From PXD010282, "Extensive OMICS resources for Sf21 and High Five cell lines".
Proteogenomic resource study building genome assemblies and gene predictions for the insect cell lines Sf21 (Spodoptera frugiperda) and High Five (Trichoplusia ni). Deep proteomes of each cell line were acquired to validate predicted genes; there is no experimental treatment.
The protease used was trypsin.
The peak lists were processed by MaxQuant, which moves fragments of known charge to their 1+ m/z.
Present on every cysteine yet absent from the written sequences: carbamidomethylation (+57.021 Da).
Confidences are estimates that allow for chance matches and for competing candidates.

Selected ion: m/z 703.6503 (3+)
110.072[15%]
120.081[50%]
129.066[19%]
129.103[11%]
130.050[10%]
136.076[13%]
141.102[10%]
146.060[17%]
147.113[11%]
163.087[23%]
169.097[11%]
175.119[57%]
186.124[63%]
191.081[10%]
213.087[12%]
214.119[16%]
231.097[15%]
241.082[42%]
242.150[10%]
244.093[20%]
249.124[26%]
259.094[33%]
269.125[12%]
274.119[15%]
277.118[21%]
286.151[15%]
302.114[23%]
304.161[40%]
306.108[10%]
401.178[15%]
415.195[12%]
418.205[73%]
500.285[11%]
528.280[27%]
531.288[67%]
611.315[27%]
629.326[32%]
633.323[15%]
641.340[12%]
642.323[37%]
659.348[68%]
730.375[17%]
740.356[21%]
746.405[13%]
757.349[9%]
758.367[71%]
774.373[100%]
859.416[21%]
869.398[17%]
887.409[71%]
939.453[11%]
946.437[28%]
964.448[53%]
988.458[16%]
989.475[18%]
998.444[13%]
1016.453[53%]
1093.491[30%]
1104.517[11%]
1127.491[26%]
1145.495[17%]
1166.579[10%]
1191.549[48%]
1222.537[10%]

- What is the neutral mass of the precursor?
  Applying (m/z − 1.00728) × 3 yields 2107.929 Da.

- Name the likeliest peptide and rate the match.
  ERELTEEEEW(kyn)DQLNER - fairly confident

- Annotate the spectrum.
  774.373,y6
418.205,y3
758.367,b6
887.409,b7
659.348,y5
531.288,y4
175.119,y1
964.448,y7
1016.453,b8
241.082,int EE-H2O
304.161,y2
642.323,y5-NH3
259.094,int EE
629.326,b5
1093.491,y8
946.437,y7-H2O
611.315,b5-H2O
528.280,b4
1127.491,b9-H2O
859.416,a7
740.356,b6-H2O
244.093,int DQ
989.475,a8 iso1
730.375,a6
869.398,b7-H2O
1145.495,b9
988.458,a8
231.097,int TE
286.151,b2
401.178,y3-NH3
998.444,b8-H2O
641.340,y5-H2O
415.195,b3
213.087,int TE-H2O
269.125,b2-NH3
500.285,a4
1222.537,y9
306.108,int W(kyn)D
242.150,int QL
757.349,y6-NH3

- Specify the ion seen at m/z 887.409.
  That peak, m/z 887.409, is b7: the first 7 residues (ERELTEE), charge 1+.

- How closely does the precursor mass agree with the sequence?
  By calculation the m/z is 703.6504, which means an error of -0.2 ppm.

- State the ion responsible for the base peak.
  m/z 774.373, ion y6, the last 6 residues (DQLNER), charge 1+.